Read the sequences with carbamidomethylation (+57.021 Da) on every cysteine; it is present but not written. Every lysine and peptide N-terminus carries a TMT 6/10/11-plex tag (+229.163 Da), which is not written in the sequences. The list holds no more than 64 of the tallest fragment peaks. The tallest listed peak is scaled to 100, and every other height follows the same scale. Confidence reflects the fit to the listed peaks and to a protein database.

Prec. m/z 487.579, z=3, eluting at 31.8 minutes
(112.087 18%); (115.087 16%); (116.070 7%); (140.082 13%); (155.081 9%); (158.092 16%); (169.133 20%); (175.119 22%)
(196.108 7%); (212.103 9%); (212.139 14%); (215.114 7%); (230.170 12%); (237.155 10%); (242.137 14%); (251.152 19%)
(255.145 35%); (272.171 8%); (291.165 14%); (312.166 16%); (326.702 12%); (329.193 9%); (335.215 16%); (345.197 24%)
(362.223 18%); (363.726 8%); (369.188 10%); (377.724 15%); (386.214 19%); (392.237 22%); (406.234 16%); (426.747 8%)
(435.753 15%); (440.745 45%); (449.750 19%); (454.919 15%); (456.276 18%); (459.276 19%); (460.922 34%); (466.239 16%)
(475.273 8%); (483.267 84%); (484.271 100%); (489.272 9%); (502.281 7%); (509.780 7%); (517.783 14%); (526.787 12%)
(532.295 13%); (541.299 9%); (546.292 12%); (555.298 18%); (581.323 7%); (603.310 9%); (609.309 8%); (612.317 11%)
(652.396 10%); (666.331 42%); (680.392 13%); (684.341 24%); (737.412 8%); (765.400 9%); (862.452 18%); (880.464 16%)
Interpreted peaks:
175.119 → y1 +R
272.171 → y2 +P
329.193 → y3 +G
386.214 → y4 +G
483.267 → y5 +P
242.137 → y5++
345.197 → b1 +D
251.152 → b2++ +R
377.724 → b5++ +PVG
406.234 → b6++ +G
158.092 → y1-NH3
255.145 → y2-NH3
312.166 → y3-NH3
369.188 → y4-NH3
466.239 → y5-NH3
609.309 → y7-H3PO4
666.331 → y8-H3PO4
765.400 → y9-H3PO4
862.452 → y10-H3PO4
509.780 → y11-H3PO4++
484.271 → b2-NH3
581.323 → b3-NH3
291.165 → b3-NH3++
680.392 → b4-NH3
737.412 → b5-NH3
440.745 → b7-H3PO4++
489.272 → b8-H3PO4++
517.783 → b9-H3PO4++
546.292 → b10-H3PO4++
454.919 → parent-H3PO4+++
155.081 → int(PG)
212.103 → int(PGG)
112.087 → immonium R-NH3
230.170 → intact tag
Best hit: DRPVGGS[+79.9663]PGGPR, 0.99
Monoisotopic mass: 1459.7136 Da
Explained intensity: 62%
Source protein: E3 ubiquitin-protein ligase ZNRF2 (ZNRF2, Q8NHG8)
Location: 129-140
Taxon: Homo sapiens
Order not shown by the fragments: P3-G5

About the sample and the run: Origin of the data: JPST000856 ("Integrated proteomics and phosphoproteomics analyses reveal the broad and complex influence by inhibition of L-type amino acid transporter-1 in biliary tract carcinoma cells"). Biological source: Homo sapiens. Conditions of this sample: strain: KKU-100; material: biliary tract cancer cells; extract: IMAC phosphopeptide enrichment. Digestion enzyme: trypsin. Source instrument: Q Exactive.